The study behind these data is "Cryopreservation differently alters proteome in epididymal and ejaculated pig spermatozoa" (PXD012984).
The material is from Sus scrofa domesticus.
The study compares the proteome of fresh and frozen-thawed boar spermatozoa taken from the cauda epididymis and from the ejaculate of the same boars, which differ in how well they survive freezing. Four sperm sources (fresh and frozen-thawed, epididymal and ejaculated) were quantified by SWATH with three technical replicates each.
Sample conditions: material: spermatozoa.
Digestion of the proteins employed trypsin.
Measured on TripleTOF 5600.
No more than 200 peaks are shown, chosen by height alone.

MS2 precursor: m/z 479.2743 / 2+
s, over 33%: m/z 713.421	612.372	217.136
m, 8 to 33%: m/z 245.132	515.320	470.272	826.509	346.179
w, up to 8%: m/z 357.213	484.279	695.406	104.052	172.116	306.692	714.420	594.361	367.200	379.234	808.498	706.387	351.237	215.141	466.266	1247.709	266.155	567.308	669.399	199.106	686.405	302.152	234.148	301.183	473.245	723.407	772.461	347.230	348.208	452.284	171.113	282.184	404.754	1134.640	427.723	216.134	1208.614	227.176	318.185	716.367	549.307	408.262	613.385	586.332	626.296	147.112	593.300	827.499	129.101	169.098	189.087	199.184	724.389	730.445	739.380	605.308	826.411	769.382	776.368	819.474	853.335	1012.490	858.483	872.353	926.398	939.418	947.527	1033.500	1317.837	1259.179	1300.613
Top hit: MITPPAISK, probability 99%
Elemental formula: C43H76N10O12S
Calculated monoisotopic mass: 956.5365 Da
Share of listed intensity explained: 87%
Bond coverage: 7 of 8
Precursor neutral mass: 956.534 Da
Peak annotations:
- Imm-M, 104.052
- y1-H2O+, 129.101
- y1+, 147.112
- int(PA), 169.098
- int(IT), 215.141
- y2-H2O+, 216.134
- a2+, 217.136
- y2+, 234.148
- b2+, 245.132
- int(PAI), 282.184
- y6++, 306.692
- a3+, 318.185
- b3+, 346.179
- y3+, 347.230
- y7-H2O++, 348.208
- y7++, 357.213
- int(TPPA), 367.200
- int(PPAI), 379.234
- y8-H2O++, 404.754
- int(PPAIS), 466.266
- prec-H2O++, 470.272
- y5+, 515.320
- y6-H2O+, 594.361
- y6+, 612.372
- y7-H2O+, 695.406
- b7-H2O+, 706.387
- y7+, 713.421
- y7+ isotope, 714.420
- y8-H2O+, 808.498
- y8+, 826.509